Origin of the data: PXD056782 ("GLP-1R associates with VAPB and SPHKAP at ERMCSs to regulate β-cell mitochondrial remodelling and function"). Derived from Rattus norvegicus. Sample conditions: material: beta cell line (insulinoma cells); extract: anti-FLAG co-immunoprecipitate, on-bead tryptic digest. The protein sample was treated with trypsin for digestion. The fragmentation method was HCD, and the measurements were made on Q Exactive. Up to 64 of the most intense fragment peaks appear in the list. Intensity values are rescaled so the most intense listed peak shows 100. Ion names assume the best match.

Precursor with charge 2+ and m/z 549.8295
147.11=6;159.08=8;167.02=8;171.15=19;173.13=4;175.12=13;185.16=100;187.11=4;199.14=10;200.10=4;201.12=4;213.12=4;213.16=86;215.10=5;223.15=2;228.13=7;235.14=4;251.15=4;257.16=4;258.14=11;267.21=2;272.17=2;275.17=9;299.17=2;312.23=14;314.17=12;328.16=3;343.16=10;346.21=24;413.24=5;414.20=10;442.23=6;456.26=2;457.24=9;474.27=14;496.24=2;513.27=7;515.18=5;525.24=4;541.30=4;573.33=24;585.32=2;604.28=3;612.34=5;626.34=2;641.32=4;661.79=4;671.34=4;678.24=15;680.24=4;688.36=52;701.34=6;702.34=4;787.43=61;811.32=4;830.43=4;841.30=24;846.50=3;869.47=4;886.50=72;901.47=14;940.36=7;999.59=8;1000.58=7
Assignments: {"147.11": "y1", "171.15": "internal VV-CO", "185.16": "a2", "187.11": "internal VD-CO", "199.14": "internal VV", "200.10": "internal QA", "213.16": "b2", "215.10": "internal VD", "228.13": "internal VQ", "257.16": "y2-H2O", "258.14": "y2-NH3", "275.17": "y2", "299.17": "internal VQA", "312.23": "b3", "314.17": "internal VVD", "328.16": "internal QAQ", "343.16": "internal DVQ", "346.21": "y3", "413.24": "internal VVDV", "414.20": "internal DVQA", "442.23": "internal VDVQ", "456.26": "y4-H2O", "457.24": "y4-NH3", "474.27": "y4", "573.33": "y5", "671.34": "y6-NH3", "688.36": "y6", "787.43": "y7", "869.47": "y8-NH3", "886.50": "y8"}
Shortlist:
1. VLVVDVQAQK (0.99)
Mods: none
Formula: C49H87N13O15
Theoretical neutral mass: 1097.6445 Da
Precursor mass error: -0.0 ppm
Intensity explained: 75%
Backbone bonds with an ion: 8 of 9
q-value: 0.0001
Organism: Rattus norvegicus
Stretches of unproven order: V1-L2